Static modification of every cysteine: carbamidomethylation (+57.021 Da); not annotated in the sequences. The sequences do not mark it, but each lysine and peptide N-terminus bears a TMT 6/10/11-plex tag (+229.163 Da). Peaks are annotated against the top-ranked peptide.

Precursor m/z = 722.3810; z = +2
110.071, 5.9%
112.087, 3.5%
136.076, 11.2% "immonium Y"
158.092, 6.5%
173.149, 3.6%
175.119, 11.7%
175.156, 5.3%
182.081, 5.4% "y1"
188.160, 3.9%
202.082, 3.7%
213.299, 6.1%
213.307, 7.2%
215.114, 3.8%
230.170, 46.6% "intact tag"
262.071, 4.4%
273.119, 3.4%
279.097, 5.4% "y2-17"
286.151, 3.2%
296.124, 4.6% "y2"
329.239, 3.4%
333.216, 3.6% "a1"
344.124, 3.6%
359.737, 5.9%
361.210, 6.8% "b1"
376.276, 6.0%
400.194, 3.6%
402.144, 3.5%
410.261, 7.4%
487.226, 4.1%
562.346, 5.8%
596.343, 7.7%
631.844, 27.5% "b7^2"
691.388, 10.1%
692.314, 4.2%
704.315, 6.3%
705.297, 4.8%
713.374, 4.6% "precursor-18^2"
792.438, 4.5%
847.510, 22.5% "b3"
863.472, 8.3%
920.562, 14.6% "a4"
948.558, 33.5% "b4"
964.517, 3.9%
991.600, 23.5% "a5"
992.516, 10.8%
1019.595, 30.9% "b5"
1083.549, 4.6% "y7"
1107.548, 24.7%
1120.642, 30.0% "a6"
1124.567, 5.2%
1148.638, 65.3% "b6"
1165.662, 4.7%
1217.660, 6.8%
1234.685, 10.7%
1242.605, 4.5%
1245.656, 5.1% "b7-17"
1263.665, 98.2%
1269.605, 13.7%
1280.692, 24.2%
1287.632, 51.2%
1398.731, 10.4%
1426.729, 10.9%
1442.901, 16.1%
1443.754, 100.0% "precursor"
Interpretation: MKETAENY
Posterior probability: 99%
Modifications: only the fixed ones
Chemical formula: C57[13C]8H104N12[15N]2O20S
Theoretical neutral mass: 1442.7481 Da
Precursor mass error: -0.5 ppm
Share of listed intensity explained: 49%
Cleavages seen: 6 of 7
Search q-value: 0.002
From protein: Stress-70 protein, mitochondrial (HSPA9, P38646)
Taxon: Homo sapiens
Specificity: one end was not made by the enzyme

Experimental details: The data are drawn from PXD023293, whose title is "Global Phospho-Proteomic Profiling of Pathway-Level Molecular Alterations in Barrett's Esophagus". The biological material was derived from Homo sapiens. Sample details: material: esophageal biopsy; multiplexed: Barrett's esophagus, paired adjacent normal and non-Barrett's control biopsies. Protease for the digest: trypsin. For these measurements the instrument was Q Exactive HF-X. Fragments with a clear isotope pattern were recalculated as singly charged ions.